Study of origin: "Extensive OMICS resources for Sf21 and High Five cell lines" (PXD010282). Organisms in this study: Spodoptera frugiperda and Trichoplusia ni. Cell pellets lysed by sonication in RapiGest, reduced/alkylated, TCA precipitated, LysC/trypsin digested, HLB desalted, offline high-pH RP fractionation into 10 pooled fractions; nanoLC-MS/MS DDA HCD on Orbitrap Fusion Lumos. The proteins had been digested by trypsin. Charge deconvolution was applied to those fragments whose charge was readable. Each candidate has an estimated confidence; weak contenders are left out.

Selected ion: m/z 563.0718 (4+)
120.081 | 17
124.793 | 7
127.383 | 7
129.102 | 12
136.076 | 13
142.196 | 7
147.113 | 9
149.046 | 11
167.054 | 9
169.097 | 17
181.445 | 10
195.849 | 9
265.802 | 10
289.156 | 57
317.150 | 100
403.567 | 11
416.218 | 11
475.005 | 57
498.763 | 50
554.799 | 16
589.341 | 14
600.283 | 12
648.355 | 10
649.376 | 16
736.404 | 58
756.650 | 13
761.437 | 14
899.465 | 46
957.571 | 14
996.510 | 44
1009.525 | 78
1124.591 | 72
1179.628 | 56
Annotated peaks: y1 +K at 147.113, y6 at 648.355, y7 +L at 761.437, y9 +PV at 957.571, b9 at 1009.525, b10 2+ +V at 554.799, b11 +A at 1179.628, y1-H2O at 129.102, b3-NH3 2+ at 169.097, b14-NH3 2+ at 736.404, imm Y at 136.076
Peptide: KPQHIGGYQVALPVLTGLETK
Estimated confidence: 90%
Mods: none; Molecular formula: C103H169N27O29; Monoisotopic mass: 2248.2580 Da; Precursor mass error: +0.1 ppm; Cleavages seen: 7 of 20; Source protein: Calcium-binding mitochondrial carrier protein Aralar1 isoform X1 (LOC113500848, A0A7E5WA69); Position in protein: 646-666; Observed mass: 2248.258 Da